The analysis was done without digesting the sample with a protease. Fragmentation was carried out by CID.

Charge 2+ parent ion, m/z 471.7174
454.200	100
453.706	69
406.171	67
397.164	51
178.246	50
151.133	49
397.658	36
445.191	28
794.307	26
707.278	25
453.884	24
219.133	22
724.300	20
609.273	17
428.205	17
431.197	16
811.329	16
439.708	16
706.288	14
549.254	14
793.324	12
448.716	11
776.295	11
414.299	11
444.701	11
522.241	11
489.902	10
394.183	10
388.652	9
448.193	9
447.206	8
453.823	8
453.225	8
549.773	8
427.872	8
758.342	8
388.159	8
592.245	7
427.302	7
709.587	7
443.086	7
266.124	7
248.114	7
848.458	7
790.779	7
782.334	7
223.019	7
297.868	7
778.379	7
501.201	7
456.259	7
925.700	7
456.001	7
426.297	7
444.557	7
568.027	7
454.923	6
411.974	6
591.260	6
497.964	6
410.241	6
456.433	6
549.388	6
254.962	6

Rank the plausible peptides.
QHQAGSDSL (prob. 0.99)

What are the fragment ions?
219.133  y2
248.114  b2-H2O
266.124  b2
394.183  b3
397.164  b8-H2O++
397.658  b8-NH3++
406.171  b8++
447.206  b4-H2O
448.193  b4-NH3
522.241  b5
549.254  y6
591.260  b6-H2O
592.245  b6-NH3
609.273  b6
706.288  b7-H2O
707.278  b7-NH3
724.300  b7
793.324  b8-H2O
794.307  b8-NH3
811.329  b8